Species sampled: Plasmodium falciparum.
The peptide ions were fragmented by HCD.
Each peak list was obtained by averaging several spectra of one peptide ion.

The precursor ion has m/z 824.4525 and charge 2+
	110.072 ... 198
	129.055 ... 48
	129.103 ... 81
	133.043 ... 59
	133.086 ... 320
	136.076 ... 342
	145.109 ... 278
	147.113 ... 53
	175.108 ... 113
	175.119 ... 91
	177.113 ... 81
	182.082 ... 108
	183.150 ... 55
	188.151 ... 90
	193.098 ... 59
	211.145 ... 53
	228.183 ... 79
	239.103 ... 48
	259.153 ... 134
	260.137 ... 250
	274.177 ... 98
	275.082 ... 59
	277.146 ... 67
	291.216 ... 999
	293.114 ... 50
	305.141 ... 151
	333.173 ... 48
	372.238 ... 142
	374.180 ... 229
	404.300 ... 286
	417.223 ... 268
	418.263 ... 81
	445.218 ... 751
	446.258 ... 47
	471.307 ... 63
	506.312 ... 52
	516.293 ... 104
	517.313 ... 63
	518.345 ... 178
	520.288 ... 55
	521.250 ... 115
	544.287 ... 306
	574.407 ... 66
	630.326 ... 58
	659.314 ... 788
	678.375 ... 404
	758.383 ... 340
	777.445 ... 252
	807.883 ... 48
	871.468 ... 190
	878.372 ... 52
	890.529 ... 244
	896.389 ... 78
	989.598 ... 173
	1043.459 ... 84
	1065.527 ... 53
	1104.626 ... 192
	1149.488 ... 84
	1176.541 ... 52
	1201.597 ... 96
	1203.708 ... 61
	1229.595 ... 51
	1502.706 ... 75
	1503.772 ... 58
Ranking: {"[+144.1021]-DNAVDVLVC[+57.0215]NIK[+144.1021]": "99%"}
Chemical formula: C65[13C]6H122N18[15N]2O22S
Bond coverage: 11 of 11
Stretches of unproven order: none
Interpreted peaks: 291.216 y1+ +K[+144.1021], 404.300 y2+ +I, 518.345 y3+ +N, 678.375 y4+ +C[+57.0215], 777.445 y5+ +V, 890.529 y6+ +L, 989.598 y7+ +V, 1104.626 y8+ +D, 260.137 b1+ +[+144.1021]-D, 374.180 b2+ +N, 445.218 b3+ +A, 544.287 b4+ +V, 659.314 b5+ +D, 758.383 b6+ +V, 871.468 b7+ +L, 417.223 a3+, 516.293 a4+, 275.082 internal-C[+57.0215]N, 133.043 C(cam) immonium, 145.109 whole tag